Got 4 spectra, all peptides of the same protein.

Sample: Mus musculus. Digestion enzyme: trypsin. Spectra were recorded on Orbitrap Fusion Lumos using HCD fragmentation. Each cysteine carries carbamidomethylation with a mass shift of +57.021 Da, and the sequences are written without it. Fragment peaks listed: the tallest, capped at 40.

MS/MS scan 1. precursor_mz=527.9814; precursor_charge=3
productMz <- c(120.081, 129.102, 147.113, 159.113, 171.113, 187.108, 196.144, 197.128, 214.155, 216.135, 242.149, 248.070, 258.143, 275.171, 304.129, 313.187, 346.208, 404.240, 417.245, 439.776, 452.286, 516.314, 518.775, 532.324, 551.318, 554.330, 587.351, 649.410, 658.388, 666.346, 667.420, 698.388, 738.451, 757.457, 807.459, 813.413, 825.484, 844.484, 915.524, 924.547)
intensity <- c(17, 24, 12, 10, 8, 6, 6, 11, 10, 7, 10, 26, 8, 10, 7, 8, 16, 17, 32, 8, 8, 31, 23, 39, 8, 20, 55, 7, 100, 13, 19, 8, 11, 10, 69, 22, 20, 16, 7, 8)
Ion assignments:
147.113  y1
275.171  y2
346.208  y3
417.245  y4
516.314  y5
587.351  y6
658.388  y7
757.457  y8
844.484  y9
915.524  y10
554.330  b6
667.420  b7
738.451  b8
825.484  b9
924.547  b10
129.102  y1-H2O
258.143  y2-NH3
404.240  b9-H2O^2
159.113  int. SV-CO
171.113  int. GL
187.108  int. SV
216.135  int. SK
242.149  int. VAA
313.187  int. SKP
452.286  int. PGLLA
Peptide call: ASKPGLLASVAAVAAQK [high]

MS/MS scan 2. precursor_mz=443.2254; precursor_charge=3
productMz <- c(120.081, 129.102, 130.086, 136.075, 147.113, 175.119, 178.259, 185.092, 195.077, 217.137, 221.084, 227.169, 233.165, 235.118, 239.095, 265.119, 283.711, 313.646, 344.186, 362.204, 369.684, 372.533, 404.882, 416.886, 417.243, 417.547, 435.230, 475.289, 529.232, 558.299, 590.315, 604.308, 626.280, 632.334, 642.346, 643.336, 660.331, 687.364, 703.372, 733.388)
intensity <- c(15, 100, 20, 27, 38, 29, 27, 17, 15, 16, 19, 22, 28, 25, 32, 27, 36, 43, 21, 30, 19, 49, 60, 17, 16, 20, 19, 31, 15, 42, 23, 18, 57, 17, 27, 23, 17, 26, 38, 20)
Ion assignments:
147.113  y1
362.204  y3
475.289  y4
590.315  y5
687.364  y6
344.186  y6^2
558.299  y9^2
372.533  y9^3
404.882  y10^3
369.684  b6^2
129.102  y1-H2O
130.086  y1-NH3
195.077  b2-H2O
185.092  a2
136.075  imm(Y)
Peptide call: DPHKYPDISQK [high]

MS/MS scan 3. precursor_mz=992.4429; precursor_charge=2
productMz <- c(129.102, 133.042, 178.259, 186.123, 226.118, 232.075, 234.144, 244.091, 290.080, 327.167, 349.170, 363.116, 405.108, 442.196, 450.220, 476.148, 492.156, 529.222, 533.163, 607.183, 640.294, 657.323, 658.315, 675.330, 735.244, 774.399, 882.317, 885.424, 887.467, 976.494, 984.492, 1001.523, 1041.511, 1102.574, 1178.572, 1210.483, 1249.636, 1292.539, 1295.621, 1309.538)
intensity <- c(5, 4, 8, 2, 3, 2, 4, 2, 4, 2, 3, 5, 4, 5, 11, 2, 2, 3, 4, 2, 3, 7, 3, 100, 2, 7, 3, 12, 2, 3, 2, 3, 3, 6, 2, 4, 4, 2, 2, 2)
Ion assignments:
234.144  y2
349.170  y3
450.220  y4
675.330  y6
774.399  y7
887.467  y8
1001.523  y9
1102.574  y10
1249.636  y11
363.116  b3
492.156  b4
607.183  b5
735.244  b6
882.317  b7
1210.483  b10
1309.538  b11
129.102  y1-H2O
657.323  y6-H2O
984.492  y9-NH3
1292.539  b11-NH3
226.118  int. PQ
232.075  int. AC
244.091  int. DQ
290.080  int. CE
327.167  int. PQT
405.108  int. CED
529.222  int. PQTDS
533.163  int. CEDQ
133.042  imm(C(cam))
Peptide call: MACEDQFTNLVPQTDSK [high]

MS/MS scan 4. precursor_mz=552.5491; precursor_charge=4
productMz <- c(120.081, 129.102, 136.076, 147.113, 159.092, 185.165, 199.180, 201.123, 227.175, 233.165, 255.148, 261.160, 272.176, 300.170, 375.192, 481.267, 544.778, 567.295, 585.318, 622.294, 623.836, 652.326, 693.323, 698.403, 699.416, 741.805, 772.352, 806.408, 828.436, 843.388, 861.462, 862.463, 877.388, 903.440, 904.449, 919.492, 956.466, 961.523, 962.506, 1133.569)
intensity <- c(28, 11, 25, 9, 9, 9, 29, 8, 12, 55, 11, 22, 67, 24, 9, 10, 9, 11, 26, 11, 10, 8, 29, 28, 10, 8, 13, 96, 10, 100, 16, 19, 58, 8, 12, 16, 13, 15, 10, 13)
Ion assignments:
147.113  y1
585.318  y5
698.403  y6
861.462  y7
962.506  y8
1133.569  y10
567.295  y10^2
623.836  y11^2
652.326  b6
375.192  b7^2
862.463  b8
961.523  b9
481.267  b9^2
129.102  y1-H2O
136.076  imm(Y)
Peptide call: MKHPSAPLVIGNTYLGLHMK [high]

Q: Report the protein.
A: Aldehyde oxidase 3 (Aox3, G3X982).

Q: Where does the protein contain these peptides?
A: MKHPSAPLVIGNTYLGLHMK (257-276), DPHKYPDISQK (538-548), ASKPGLLASVAAVAAQK (807-823), MACEDQFTNLVPQTDSK (1309-1325).

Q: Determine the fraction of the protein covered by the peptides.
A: The covered part amounts to 65 of 1335 residues (5%).